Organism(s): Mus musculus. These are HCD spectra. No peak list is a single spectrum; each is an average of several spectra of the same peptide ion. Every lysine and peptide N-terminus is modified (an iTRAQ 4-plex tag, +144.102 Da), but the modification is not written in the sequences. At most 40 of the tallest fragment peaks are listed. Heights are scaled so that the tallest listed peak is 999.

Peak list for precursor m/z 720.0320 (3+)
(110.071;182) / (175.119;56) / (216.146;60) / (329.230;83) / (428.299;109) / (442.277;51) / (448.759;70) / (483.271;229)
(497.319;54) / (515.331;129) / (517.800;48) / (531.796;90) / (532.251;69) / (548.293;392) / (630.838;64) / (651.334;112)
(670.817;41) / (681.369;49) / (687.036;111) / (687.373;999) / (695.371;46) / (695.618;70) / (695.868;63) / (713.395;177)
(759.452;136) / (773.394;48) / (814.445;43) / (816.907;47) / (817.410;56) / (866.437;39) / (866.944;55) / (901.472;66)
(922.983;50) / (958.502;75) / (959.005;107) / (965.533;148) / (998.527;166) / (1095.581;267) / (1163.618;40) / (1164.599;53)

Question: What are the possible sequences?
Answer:
1. AIVSPFHS[+79.9663]PPSTPSSPGIR: confident, 99%

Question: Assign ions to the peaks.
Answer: 110.071 is immonium H; 175.119 is y1; 216.146 is b1; 329.230 is b2; 428.299 is b3; 442.277 is y4; 448.759 is b7^2; 483.271 is b8-H3PO4^2; 497.319 is b4-H2O; 515.331 is b4; 531.796 is b9-H3PO4^2; 548.293 is y11^2; 651.334 is y13-H3PO4^2; 687.373 is p-H3PO4^3; 713.395 is y7; 759.452 is b6; 773.394 is y15-H3PO4^2; 814.445 is y8; 816.907 is y16-H3PO4^2; 817.410 is y16-H3PO4^2+i; 866.437 is y17-H3PO4^2; 866.944 is y17-H3PO4^2+i; 901.472 is y9; 922.983 is y18-H3PO4^2; 965.533 is b8-H3PO4; 998.527 is y10; 1095.581 is y11; 1164.599 is y12-H3PO4

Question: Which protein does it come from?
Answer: CapZ-interacting protein (Rcsd1, Q3UZA1), residues 113 to 131.

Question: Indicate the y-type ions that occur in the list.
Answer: y1, y4, y7, y8, y9, y10 and y11.

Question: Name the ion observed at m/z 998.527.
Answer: m/z 998.527 is labelled y10, which refers to the last 10 residues (PSTPSSPGIR), charge 1+.